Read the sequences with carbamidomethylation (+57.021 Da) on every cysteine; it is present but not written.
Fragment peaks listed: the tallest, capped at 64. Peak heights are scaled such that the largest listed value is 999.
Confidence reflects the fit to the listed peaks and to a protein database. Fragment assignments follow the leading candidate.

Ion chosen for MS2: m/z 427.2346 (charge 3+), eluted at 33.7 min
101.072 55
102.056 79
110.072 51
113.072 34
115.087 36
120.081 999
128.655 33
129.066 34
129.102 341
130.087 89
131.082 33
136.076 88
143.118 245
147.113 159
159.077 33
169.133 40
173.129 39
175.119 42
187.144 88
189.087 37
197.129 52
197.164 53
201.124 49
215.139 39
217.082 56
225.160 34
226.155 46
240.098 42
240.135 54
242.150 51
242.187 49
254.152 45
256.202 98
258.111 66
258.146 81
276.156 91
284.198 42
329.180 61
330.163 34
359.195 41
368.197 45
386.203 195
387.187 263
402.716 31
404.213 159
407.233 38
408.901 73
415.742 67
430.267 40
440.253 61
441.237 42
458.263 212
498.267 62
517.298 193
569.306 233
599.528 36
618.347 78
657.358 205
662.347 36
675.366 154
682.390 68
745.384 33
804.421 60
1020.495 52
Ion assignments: 147.113 (y1), 276.156 (y2), 404.213 (y3), 517.298 (y4), 618.347 (y5), 675.366 (y6), 242.187 (b2), 458.263 (b4), 662.347 (b6), 129.102 (y1-H2O), 130.087 (y1-NH3), 258.146 (y2-H2O), 386.203 (y3-H2O), 387.187 (y3-NH3), 657.358 (y6-H2O), 329.180 (y6-H2O++), 804.421 (y7-H2O), 402.716 (y7-H2O++), 1020.495 (y9-H2O), 225.160 (b2-NH3), 440.253 (b4-H2O), 441.237 (b4-NH3), 745.384 (b7-H2O), 430.267 (a4), 131.082 (GT-CO internal), 159.077 (GT internal), 173.129 (LS-CO internal), 187.144 (TI-CO internal), 189.087 (SE-CO internal), 197.129 (TI-H2O internal), 201.124 (LS internal), 215.139 (TI internal), 217.082 (SE internal), 240.098 (QE-H2O internal), 242.150 (IQ internal), 258.111 (QE internal), 101.072 (Imm-Q), 102.056 (Imm-E), 120.081 (Imm-F)
ID: KLSEFGTIQEK (almost certain)
PTMs: none; Precursor error: +0.0 ppm; Backbone bonds with an ion: 8 of 10; Precursor neutral mass: 1278.682 Da; Residues the ladder does not order: K1-L2, S3-E4

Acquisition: For digestion, trypsin was used. These are HCD spectra acquired on Q Exactive.